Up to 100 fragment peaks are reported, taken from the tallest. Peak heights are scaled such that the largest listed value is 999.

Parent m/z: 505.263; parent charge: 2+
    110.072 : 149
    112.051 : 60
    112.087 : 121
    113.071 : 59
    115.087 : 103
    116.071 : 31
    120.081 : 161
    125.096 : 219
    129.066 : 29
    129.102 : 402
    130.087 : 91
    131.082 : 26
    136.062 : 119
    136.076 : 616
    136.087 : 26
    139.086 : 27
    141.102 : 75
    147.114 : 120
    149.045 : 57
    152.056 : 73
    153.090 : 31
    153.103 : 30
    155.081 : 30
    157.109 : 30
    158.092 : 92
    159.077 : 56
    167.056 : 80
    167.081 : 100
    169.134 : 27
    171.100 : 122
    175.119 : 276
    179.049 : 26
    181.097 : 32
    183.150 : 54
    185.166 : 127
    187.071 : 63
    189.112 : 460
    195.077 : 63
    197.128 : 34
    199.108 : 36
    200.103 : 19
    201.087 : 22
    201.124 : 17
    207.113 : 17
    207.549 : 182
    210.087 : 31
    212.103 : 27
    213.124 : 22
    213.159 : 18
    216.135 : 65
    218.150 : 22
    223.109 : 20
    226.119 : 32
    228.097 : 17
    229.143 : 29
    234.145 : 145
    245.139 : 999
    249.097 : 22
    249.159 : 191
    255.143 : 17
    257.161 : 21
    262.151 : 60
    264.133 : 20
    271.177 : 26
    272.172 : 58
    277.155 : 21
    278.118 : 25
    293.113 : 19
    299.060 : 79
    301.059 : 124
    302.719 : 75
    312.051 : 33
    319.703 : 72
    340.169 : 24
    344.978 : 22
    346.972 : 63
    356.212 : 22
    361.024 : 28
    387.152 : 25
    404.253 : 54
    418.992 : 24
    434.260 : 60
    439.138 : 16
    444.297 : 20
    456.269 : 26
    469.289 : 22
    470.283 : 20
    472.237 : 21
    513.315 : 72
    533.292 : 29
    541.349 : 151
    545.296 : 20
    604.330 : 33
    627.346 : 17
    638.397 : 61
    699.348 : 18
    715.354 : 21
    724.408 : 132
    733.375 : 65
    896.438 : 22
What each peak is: 147.114 [y1 +K], 234.145 [y2 +S], 404.253 [y4 +GI], 533.292 [y5 +E], 604.330 [y6 +A], 733.375 [y7 +E], 896.438 [y8 +Y], 277.155 [b2 +LY], 129.102 [y1-H2O], 130.087 [y1-NH3], 216.135 [y2-H2O], 249.159 [a2], 136.076 [imm. Y]
Match: LYEAEGISK
Reliability: high
Mods: none
Chemical formula: C45H72N10O16
Monoisotopic mass: 1008.5128 Da
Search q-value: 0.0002
Order taken from the database: G6-I7

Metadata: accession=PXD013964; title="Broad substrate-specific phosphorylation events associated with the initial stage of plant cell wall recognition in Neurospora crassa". Sample origin: Neurospora crassa. Recorded for this sample: strain: FGSC 2489; genotype: wild type; medium: Vogel's salts, pre-grown on 2% sucrose; treatment: glucomannodextrins; dose: 2 mM; time: 2 minute; extract: IMAC phosphopeptide enrichment. The peptides result from digestion with trypsin. The data come from Q Exactive.